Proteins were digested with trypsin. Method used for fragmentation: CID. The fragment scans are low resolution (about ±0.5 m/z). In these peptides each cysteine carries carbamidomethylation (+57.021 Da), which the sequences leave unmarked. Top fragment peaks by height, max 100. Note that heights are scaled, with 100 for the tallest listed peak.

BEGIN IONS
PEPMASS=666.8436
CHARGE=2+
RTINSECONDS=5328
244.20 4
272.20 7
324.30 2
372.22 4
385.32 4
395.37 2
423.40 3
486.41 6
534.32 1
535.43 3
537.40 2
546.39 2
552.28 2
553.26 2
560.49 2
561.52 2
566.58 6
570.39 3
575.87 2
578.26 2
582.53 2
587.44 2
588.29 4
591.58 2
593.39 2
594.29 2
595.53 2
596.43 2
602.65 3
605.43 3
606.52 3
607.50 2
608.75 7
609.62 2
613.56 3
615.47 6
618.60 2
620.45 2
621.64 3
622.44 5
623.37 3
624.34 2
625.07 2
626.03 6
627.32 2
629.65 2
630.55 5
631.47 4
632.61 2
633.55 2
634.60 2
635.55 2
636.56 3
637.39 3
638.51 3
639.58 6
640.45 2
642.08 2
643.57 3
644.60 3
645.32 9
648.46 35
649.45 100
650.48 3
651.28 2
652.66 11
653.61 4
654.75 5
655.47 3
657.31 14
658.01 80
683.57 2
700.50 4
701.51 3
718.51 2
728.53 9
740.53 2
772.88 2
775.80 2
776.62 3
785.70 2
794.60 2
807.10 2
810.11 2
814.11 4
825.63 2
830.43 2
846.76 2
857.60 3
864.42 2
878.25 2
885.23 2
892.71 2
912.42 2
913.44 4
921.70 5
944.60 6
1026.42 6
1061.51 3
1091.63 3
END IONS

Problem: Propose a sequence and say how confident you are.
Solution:
- QLM[Oxidation]SELETLPR: 0.99

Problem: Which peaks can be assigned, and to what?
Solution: 272.20 [y2] | 372.22 [b3-NH3] | 385.32 [y3] | 486.41 [y4] | 588.29 [b5-NH3] | 605.43 [b5] | 615.47 [y5] | 658.01 [prec-H2O++] | 700.50 [b6-H2O] | 728.53 [y6] | 830.43 [b7-NH3] | 857.60 [y7] | 944.60 [y8] | 1061.51 [b9] | 1091.63 [y9]

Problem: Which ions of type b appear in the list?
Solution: b5 and b9.

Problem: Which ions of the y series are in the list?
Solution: y2, y3, y4, y5, y6, y7, y8 and y9.